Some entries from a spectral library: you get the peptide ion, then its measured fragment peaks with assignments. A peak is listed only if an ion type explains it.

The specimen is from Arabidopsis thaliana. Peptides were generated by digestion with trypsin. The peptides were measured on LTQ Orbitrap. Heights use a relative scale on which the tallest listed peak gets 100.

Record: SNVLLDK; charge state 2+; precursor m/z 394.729
129.102 29 y1-H2O
130.086 24 y1-NH3
147.112 45 y1
174.087 10 a2
184.071 5 b2-H2O
185.055 22 b2-NH3
185.165 27 VL-CO internal
199.180 11 LL-CO internal
201.124 6 LD-CO internal
202.082 77 b2
213.160 18 VL internal
227.175 5 LL internal
229.119 5 LD internal
244.130 9 y2-H2O
245.112 5 y2-NH3
262.140 100 y2
284.125 8 b3-NH3
301.153 11 b3
342.206 5 y6-H2O++
375.225 74 y3
488.309 49 y4
587.378 33 y5
684.397 8 y6-NH3
701.426 5 y6
Confidence: 0.99